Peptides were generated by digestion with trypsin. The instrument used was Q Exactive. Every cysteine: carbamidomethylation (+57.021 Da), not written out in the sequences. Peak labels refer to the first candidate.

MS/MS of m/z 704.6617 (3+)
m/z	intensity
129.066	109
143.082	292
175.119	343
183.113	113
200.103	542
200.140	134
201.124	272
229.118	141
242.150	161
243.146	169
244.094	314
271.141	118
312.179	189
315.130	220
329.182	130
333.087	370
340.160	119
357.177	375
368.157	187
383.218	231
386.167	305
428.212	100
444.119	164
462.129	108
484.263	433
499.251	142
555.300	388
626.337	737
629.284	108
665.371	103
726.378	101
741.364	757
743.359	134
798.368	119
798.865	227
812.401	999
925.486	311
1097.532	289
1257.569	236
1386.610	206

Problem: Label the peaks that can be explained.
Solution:
129.066  int AG
143.082  b2+
175.119  y1+
200.103  b3+
201.124  int DI-CO
229.118  int DI
242.150  int IQ
243.146  a4+
244.094  int GAD
271.141  b4+
312.179  y2+
315.130  int AGAD
333.087  int CGD
357.177  int DIQ
368.157  b5-H2O+
383.218  y3+
386.167  b5+
428.212  int ADIQ
462.129  int ECGD
484.263  y4+
499.251  b6+
555.300  y5+
626.337  y6+
629.284  y12++
726.378  b8+
741.364  y7+
798.368  y15-H2O++
798.865  y15-NH3++
812.401  y8+
925.486  y9+
1097.532  y11+
1257.569  y12+
1386.610  y13+

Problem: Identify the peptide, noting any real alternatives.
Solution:
#1 AAGADIQVECGDIADAATAHR [99%]

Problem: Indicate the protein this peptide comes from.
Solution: Mycolipanoate synthase (msl3, A0A089QRB9), residues 1793 to 1813.